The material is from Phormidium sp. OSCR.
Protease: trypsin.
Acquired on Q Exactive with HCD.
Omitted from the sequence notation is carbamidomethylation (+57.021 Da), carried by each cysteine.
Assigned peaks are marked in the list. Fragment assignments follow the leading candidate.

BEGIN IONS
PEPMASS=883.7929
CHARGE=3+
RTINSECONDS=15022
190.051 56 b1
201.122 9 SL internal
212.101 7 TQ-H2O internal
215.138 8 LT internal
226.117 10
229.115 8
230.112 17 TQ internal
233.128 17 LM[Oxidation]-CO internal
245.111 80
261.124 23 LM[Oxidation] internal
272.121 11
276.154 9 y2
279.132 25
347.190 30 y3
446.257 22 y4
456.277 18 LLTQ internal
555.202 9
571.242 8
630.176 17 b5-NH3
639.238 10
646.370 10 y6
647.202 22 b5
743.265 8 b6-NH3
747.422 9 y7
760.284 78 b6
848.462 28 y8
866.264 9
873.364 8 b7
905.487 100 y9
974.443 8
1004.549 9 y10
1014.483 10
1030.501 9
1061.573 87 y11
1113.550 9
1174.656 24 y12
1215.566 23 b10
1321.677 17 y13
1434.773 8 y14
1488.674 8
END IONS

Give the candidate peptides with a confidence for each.
[Acetyl]-M[Oxidation]DNNNLLTQLLM[Oxidation]IGVGTTSLVAEK, 90%

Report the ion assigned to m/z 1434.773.
mz=1434.773; ion=y14; description=the last 14 residues (LMIGVGTTSLVAEK), charge 1+

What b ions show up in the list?
b1, b5, b6, b7 and b10.